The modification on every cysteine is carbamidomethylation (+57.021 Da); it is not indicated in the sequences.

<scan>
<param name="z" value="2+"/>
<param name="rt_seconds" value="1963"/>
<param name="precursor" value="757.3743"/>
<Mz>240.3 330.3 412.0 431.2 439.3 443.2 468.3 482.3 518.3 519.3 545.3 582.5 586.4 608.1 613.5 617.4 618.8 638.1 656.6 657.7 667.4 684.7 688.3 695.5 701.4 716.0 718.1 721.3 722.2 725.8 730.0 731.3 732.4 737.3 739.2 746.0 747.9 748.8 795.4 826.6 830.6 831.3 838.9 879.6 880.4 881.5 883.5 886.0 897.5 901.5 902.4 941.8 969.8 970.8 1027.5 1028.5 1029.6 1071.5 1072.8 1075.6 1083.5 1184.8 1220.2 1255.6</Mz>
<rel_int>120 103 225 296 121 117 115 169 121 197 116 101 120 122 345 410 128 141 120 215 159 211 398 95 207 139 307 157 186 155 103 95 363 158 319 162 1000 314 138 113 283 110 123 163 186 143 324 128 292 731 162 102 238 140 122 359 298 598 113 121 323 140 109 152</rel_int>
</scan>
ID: ISELGIAEDFYEK - secure
Mods: none
Elemental formula: C69H104N14O24
Precursor error: -0.5 ppm
Cleavages seen: 8 of 12
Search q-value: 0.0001
Order not shown by the fragments: I1-S2, G5-I6, Y11-K13
Interpreted peaks: 330.3 b3, 439.3 y3, 482.3 b5-H2O, 586.4 y4, 613.5 b6, 657.7 y11++, 684.7 b7, 701.4 y5, 747.9 prec-H2O++, 795.4 b8-H2O, 830.6 y6, 901.5 y7, 902.4 y7 isotope, 1071.5 y9, 1075.6 b10, 1184.8 y10

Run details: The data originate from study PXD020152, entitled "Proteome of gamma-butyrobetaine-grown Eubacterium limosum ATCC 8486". Species: Eubacterium limosum. Recorded for this sample: strain: ATCC 8486; genome: CP019962.1; material: cells; treatment: gamma-butyrobetaine as growth substrate; dose: 50 mM; medium: defined anaerobic low salt medium. The digest was prepared with trypsin. The peptides were measured on Orbitrap Fusion. Fragment m/z values are accurate only to about 0.5.